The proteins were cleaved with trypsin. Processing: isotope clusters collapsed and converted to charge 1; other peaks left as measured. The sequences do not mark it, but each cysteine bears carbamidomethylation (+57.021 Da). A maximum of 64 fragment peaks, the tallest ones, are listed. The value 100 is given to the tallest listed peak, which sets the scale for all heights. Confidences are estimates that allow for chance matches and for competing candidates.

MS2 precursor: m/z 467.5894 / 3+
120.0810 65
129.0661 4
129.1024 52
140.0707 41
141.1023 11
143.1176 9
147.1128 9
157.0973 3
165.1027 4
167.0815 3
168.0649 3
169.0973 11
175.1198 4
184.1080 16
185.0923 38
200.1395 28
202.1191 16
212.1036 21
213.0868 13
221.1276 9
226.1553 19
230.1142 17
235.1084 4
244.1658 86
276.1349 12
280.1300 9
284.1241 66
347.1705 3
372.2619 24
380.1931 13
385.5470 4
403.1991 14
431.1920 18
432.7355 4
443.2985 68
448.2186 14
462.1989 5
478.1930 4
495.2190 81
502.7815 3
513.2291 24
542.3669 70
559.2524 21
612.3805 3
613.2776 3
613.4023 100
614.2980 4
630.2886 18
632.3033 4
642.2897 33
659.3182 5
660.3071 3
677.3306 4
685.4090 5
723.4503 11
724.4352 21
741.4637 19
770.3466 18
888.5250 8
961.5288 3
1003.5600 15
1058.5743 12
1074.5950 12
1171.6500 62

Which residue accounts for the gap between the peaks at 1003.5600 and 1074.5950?
Subtraction gives 71.0350, which matches the residue mass of alanine (A) (71.0371).

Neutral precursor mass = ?
1399.746 Da, from (m/z − 1.00728) × 3.

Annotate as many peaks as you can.
y1 at 147.1128; y2 at 244.1658; y3 at 372.2619; y4 at 443.2985; y5 at 542.3669; y6 at 613.4023; y7 at 741.4637; y8 at 888.5250; y9 at 1003.5600; y10 at 1074.5950; y11 at 1171.6500; b2 at 230.1142; b5 at 513.2291; y1-H2O at 129.1024; y2-H2O at 226.1553; y7-NH3 at 724.4352; b2-H2O at 212.1036; b2-NH3 at 213.0868; b4-H2O at 380.1931; b5-H2O at 495.2190; b6-H2O at 642.2897; b7-H2O at 770.3466; a2 at 202.1191; int. PA-CO at 141.1023; int. PA at 169.0973; int. AK at 200.1395; int. FQ at 276.1349; int. PAD at 284.1241; int. FQA at 347.1705; int. PADF at 431.1920; int. ADFQ at 462.1989; int. PADFQ at 559.2524; int. PADFQA at 630.2886; F immonium at 120.0810

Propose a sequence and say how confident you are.
QTPADFQAVAKPK
Confidence in the match: confident, 99%

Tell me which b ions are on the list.
b2 and b5.

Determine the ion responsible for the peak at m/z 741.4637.
m/z 741.4637: y7, the last 7 residues (QAVAKPK), charge 1+.

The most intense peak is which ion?
That's y6 at m/z 613.4023, in other words the last 6 residues (AVAKPK), charge 1+.

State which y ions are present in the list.
y1, y2, y3, y4, y5, y6, y7, y8, y9, y10 and y11.